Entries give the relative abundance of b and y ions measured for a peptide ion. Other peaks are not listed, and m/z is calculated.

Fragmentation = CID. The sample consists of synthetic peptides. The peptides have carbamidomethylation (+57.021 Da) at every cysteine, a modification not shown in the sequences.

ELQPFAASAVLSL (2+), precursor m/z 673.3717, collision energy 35
219.134 = 19 y(2)
243.134 = 3 b(2)
332.218 = 20 y(3)
371.193 = 33 b(3)
431.286 = 13 y(4)
468.245 = 2 b(4)
502.324 = 18 y(5)
589.356 = 72 y(6)
615.314 = 26 b(5)
660.393 = 67 y(7)
686.351 = 87 b(6)
731.430 = 23 y(8)
757.388 = 100 b(7)
844.420 = 34 b(8)
878.498 = 3 y(9)
915.457 = 20 b(9)
975.551 = 82 y(10)
1014.525 = 60 b(10)
1103.609 = 3 y(11)
1127.609 = 67 b(11)
1214.642 = 3 b(12)

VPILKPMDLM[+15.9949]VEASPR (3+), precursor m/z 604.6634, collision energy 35
197.128 = 4 b(2)
272.172 = 4 y(2)
310.213 = 4 b(3)
324.726 = 4 b(6)(2+)
329.680 = 4 y(6)(2+)
359.204 = 10 y(3)
403.197 = 8 y(7)(2+)
423.297 = 6 b(4)
430.241 = 24 y(4)
447.760 = 2 b(8)(2+)
459.739 = 8 y(8)(2+)
504.302 = 6 b(9)(2+)
517.253 = 2 y(9)(2+)
551.392 = 6 b(5)
559.283 = 40 y(5)
577.819 = 36 b(10)(2+)
582.773 = 2 y(10)(2+)
627.353 = 16 b(11)(2+)
631.299 = 18 y(11)(2+)
658.352 = 36 y(6)
691.875 = 16 b(12)(2+)
695.347 = 32 y(12)(2+)
727.393 = 8 b(13)(2+)
751.889 = 56 y(13)(2+)
770.909 = 8 b(14)(2+)
779.485 = 2 b(7)
805.387 = 8 y(7)
808.431 = 100 y(14)(2+)
856.957 = 28 y(15)(2+)
894.512 = 6 b(8)
918.471 = 2 y(8)
1007.596 = 6 b(9)
1154.631 = 4 b(10)
1261.592 = 4 y(11)

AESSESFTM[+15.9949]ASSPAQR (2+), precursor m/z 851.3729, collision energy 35
288.119 = 1 b(3)
303.178 = 3 y(2)
374.215 = 2 y(3)
375.151 = 2 b(4)
471.267 = 100 y(4)
504.194 = 6 b(5)
558.299 = 65 y(5)
591.226 = 3 b(6)
599.780 = 1 y(11)(2+)
645.331 = 45 y(6)
707.817 = 3 y(13)(2+)
716.369 = 42 y(7)
738.294 = 7 b(7)
751.333 = 10 y(14)(2+)
815.854 = 2 y(15)(2+)
839.342 = 5 b(8)
863.404 = 17 y(8)
964.452 = 42 y(9)
986.377 = 12 b(9)
1057.414 = 16 b(10)
1111.520 = 16 y(10)
1144.446 = 25 b(11)
1198.552 = 29 y(11)
1231.478 = 37 b(12)
1327.595 = 4 y(12)
1328.531 = 3 b(13)
1399.568 = 2 b(14)
1501.659 = 1 y(14)
1527.627 = 9 b(15)

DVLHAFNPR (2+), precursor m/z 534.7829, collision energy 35
175.119 = 2 y(1)
215.103 = 10 b(2)
272.172 = 12 y(2)
328.187 = 2 b(3)
371.193 = 100 y(6)(2+)
386.215 = 11 y(3)
427.735 = 62 y(7)(2+)
465.246 = 26 b(4)
477.269 = 22 y(8)(2+)
604.320 = 97 y(5)
683.351 = 6 b(6)
741.379 = 48 y(6)
797.394 = 9 b(7)
854.463 = 11 y(7)

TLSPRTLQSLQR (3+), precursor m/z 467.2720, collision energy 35
215.139 = 12 b(2)
302.171 = 2 b(3)
449.261 = 1 b(8)(2+)
503.294 = 2 y(4)
549.823 = 14 y(9)(2+)
593.339 = 100 y(10)(2+)

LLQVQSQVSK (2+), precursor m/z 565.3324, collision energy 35
227.175 = 23 b(2)
234.145 = 22 y(2)
333.213 = 15 y(3)
338.685 = 4 y(6)(2+)
355.234 = 48 b(3)
452.248 = 75 y(8)(2+)
454.302 = 25 b(4)
461.272 = 14 y(4)
508.790 = 19 y(9)(2+)
548.304 = 67 y(5)
582.361 = 15 b(5)
669.393 = 10 b(6)
676.362 = 76 y(6)
775.431 = 100 y(7)
797.452 = 10 b(7)
896.520 = 25 b(8)
903.489 = 92 y(8)
983.552 = 11 b(9)
1016.573 = 2 y(9)

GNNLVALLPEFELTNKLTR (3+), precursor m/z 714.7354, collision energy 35
286.115 = 2 b(3)
399.199 = 8 b(4)
498.267 = 7 b(5)
569.304 = 2 b(6)
674.367 = 10 y(11)(2+)
682.388 = 4 b(7)
730.909 = 19 y(12)(2+)
732.436 = 4 y(6)
787.451 = 22 y(13)(2+)
795.472 = 3 b(8)
822.970 = 87 y(14)(2+)
872.504 = 100 y(15)(2+)
877.478 = 2 b(16)(2+)
929.046 = 12 y(16)(2+)
934.020 = 2 b(17)(2+)
986.067 = 8 y(17)(2+)

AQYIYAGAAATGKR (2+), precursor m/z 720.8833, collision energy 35
337.701 = 2 y(7)(2+)
360.235 = 1 y(3)
363.166 = 35 b(3)
476.250 = 10 b(4)
483.262 = 13 y(10)(2+)
532.320 = 19 y(5)
539.804 = 20 y(11)(2+)
603.357 = 25 y(6)
621.336 = 63 y(12)(2+)
633.828 = 4 b(13)(2+)
639.314 = 12 b(5)
674.394 = 31 y(7)
685.365 = 22 y(13)(2+)
710.351 = 2 b(6)
731.416 = 2 y(8)
767.372 = 5 b(7)
802.453 = 70 y(9)
838.409 = 7 b(8)
909.446 = 5 b(9)
965.516 = 100 y(10)
1078.600 = 18 y(11)
1241.664 = 18 y(12)

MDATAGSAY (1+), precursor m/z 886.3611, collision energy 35
318.112 = 2 b(3)
397.172 = 4 y(4)
468.209 = 16 y(5)
490.197 = 16 b(5)
547.218 = 8 b(6)
569.257 = 14 y(6)
634.250 = 31 b(7)
640.294 = 8 y(7)
705.287 = 100 b(8)